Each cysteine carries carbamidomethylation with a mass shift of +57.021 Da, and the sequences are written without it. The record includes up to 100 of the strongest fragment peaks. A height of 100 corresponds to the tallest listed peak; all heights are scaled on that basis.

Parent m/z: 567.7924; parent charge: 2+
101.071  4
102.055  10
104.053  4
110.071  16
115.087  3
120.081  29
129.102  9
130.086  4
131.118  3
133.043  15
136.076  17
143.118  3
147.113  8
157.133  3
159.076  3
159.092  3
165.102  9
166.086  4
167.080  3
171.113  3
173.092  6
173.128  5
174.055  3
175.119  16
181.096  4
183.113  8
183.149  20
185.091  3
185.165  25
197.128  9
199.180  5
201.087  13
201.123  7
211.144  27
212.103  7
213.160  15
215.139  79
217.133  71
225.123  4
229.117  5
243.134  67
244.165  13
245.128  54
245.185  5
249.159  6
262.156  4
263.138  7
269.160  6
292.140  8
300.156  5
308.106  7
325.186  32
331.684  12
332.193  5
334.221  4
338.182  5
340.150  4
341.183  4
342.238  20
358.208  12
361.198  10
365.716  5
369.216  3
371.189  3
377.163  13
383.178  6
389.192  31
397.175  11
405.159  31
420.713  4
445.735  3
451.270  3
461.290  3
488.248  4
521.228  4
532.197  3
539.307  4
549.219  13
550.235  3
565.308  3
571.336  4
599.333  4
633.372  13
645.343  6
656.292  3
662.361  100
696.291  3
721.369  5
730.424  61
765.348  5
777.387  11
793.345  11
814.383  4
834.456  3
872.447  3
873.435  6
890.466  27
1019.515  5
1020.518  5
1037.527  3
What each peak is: y2 (245.185) | y3 (342.238) | y6 (633.372) | y7 (730.424) | y7^2+ (365.716) | y8^2+ (445.735) | y9 (1037.527) | b2 (245.128) | b3 (405.159) | b6 (656.292) | b7 (793.345) | b7^2+ (397.175) | y4-H2O (461.290) | a2 (217.133) | a3 (377.163) | a7 (765.348) | internal PGH (292.140) | internal PPGH (389.192) | internal PPGHPL (599.333) | imm. H (110.071) | imm. F (120.081) | imm. C(cam) (133.043)
Putative peptide: PFCPPGHPLL
Posterior probability: 99%
Mods: only the fixed ones | Formula: C54H79N13O12S | Error: +0.9 ppm | Explained intensity: 35% | Bonds covered: 7 of 9 | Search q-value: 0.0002 | Protein: ATPase family AAA domain-containing protein 3B (ATAD3B, Q5T9A4) | Organism: Homo sapiens | Observed mass: 1133.570 Da | Residues whose order the peaks leave open: P5-G6

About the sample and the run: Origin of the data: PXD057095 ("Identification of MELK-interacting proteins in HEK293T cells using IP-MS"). Organism of origin: Homo sapiens. Experimental condition: strain: HEK293T; material: cell lysate; extract: anti-FLAG immunoprecipitate, 3×FLAG peptide eluate; time: 48 h after transfection. The sample was digested using trypsin. Instrument = Q Exactive HF; fragmentation = HCD.